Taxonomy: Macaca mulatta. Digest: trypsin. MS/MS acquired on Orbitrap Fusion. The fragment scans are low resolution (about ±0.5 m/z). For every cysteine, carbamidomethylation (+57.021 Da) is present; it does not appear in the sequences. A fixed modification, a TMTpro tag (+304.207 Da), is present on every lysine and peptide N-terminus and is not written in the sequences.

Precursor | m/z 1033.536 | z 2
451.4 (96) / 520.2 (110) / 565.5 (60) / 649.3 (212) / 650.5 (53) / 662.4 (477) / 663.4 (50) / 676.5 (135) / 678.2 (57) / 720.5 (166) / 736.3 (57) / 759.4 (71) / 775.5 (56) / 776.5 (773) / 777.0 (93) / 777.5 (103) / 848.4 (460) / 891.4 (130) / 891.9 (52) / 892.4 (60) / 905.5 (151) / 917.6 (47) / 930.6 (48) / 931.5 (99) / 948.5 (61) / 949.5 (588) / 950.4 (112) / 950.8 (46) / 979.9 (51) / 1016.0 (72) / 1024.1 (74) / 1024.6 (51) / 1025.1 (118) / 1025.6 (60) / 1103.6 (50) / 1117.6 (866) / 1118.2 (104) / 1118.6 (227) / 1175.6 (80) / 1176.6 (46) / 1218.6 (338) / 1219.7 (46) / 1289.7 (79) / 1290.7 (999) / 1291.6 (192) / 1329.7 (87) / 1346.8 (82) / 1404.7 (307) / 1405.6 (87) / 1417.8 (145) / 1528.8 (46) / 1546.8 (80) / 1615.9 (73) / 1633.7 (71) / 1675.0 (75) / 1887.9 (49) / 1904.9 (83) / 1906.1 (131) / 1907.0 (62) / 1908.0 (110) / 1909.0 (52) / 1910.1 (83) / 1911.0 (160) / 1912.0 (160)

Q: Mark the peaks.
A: 451.4 = y1+, 565.5 = y2+, 662.4 = y3+, 776.5 = y4+, 891.4 = y5+, 1117.6 = y7+, 1218.6 = y8+, 1346.8 = y9+, 1417.8 = y10+, 1546.8 = y11+, 1675.0 = y13+, 520.2 = b3+, 649.3 = b4+, 720.5 = b5+, 848.4 = b6+, 949.5 = b7+, 1175.6 = b9+, 1290.7 = b10+, 1404.7 = b11+, 1615.9 = b13+, 759.4 = y4-NH3+, 1329.7 = y9-NH3+, 1528.8 = y11-H2O+, 931.5 = b7-H2O+, 1024.6 = precursor-H2O++, 650.5 = b4+ 13C, 663.4 = y3+ 13C, 950.4 = b7+ 13C, 1176.6 = b9+ 13C, 1219.7 = y8+ 13C, 1291.6 = b10+ 13C, 1405.6 = b11+ 13C

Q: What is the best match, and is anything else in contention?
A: SGAEAQTPEDNPNK - 0.99

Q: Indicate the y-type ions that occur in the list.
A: y1, y2, y3, y4, y5, y7, y8, y9, y10, y11 and y13.

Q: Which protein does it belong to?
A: Trans-golgi network protein 2 (TGOLN2, A0A1D5QHS8), residues 84 to 97.

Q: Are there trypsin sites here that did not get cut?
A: Zero.